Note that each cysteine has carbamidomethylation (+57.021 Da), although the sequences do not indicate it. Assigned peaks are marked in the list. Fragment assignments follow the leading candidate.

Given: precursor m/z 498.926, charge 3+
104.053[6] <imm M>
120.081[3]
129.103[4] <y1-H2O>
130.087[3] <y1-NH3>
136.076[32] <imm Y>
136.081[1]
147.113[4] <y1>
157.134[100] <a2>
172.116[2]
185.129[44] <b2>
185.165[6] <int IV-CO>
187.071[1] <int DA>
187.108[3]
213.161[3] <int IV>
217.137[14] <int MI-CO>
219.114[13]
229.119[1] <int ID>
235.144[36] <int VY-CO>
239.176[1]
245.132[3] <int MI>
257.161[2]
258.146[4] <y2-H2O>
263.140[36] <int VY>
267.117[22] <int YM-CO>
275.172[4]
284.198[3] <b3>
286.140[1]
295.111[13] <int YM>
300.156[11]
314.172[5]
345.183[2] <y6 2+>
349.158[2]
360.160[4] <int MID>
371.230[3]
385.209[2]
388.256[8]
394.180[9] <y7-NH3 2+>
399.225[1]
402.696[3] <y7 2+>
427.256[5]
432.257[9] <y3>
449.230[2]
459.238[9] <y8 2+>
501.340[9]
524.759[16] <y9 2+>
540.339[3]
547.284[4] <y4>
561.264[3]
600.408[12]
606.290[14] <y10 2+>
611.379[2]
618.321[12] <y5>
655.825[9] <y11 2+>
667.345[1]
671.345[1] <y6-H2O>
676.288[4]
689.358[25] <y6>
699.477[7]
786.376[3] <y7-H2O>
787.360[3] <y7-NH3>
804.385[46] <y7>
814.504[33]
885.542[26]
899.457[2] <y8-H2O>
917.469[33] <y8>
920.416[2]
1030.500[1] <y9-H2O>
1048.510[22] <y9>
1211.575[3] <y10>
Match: AIVYMIDAADREK
Confidence: 99%
Theoretical neutral mass: 1493.7548 Da; Bonds covered: 10 of 12; Protein: ADP-ribosylation factor-like protein 8B (ARL8B, Q9NVJ2); Protein's organism: Homo sapiens; Order not fixed by the main ion series: A1-I2, R11-E12
Probable co-eluting peptide: IADVVLLQK, 2+, precursor 499.82. Ions: y2 275.172, b3 300.156, y3 388.256, b4 399.225, y4 501.340, y5 600.408, b6 611.379, y6 699.477, y7 814.504, y8 885.542

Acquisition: This one is from Homo sapiens. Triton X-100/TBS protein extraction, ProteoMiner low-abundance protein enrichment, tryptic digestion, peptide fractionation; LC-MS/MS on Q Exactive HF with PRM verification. Conditions of this sample: material: bladder tissue; method: LC-MS/MS, Q Exactive HF. The technique used to fragment the peptides was HCD.